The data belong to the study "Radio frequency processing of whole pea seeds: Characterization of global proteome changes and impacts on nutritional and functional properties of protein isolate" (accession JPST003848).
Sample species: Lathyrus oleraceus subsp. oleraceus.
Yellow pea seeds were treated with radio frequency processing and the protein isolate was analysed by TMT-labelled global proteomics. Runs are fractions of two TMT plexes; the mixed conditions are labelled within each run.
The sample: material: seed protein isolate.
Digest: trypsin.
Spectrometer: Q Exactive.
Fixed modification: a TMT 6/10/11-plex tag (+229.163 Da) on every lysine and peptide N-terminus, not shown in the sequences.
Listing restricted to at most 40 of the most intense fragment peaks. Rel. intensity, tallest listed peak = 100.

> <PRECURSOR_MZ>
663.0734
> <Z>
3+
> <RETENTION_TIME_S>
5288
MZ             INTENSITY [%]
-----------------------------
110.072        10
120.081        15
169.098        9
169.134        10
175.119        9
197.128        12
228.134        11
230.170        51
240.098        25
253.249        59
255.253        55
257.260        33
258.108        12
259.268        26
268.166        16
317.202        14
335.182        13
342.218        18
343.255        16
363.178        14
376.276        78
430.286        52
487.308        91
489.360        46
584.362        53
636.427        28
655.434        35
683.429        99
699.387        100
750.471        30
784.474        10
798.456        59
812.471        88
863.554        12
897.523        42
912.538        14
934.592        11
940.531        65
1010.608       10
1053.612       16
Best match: SIGPVEQLALNFIK (confident, 99%)
Molecular formula: C87[13C]8H157N19[15N]2O24
Theoretical neutral mass: 1986.1919 Da
Cleavages seen: 13 of 13
From protein: Ubiquitin thioesterase OTU (KIW84_020301, A0A9D5B7N9)
Fragment ions: 376.276 y1 | 489.360 y2 | 636.427 y3 | 750.471 y4 | 863.554 y5 | 934.592 y6 | 317.202 b1 | 430.286 b2 | 487.308 b3 | 584.362 b4 | 683.429 b5 | 812.471 b6 | 940.531 b7 | 1053.612 b8 | 655.434 a5 | 784.474 a6 | 912.538 a7 | 169.134 int PV-CO | 197.128 int PV | 228.134 int LN | 240.098 int EQ-H2O | 258.108 int EQ | 268.166 int IGP | 120.081 Imm-F | 230.170 intact tag